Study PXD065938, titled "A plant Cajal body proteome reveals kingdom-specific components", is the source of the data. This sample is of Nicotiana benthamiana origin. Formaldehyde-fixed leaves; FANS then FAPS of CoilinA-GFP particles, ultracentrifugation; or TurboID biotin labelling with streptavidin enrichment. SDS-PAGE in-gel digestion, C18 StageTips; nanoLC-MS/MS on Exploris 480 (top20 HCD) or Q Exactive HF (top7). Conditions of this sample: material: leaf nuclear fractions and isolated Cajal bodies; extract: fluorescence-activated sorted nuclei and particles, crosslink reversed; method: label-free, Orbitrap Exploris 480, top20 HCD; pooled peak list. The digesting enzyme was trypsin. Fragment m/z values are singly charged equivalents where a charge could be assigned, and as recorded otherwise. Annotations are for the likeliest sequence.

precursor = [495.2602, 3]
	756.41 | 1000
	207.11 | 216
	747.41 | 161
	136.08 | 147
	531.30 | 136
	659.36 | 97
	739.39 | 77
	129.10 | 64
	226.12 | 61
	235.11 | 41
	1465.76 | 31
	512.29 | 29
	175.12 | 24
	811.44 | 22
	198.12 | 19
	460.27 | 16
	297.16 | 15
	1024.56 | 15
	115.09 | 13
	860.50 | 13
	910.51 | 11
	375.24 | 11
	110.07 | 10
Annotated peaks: y1 +R (175.12), y3 +VT (375.24), y4 +H (512.29), y7 +DAL (811.44), y8 +V (910.51), y9 +N (1024.56), b2 +QP (226.12), a2 (198.12), immonium H (110.07), immonium Y (136.08)
Match: QPYANVDALHVTR (prob. 0.99)
Mods: none | Chemical formula: C65H102N20O20 | Calculated mass: 1482.7579 Da | Error: +0.6 ppm | Intensity explained: 16% | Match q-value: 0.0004 | Neutral mass: 1482.759 Da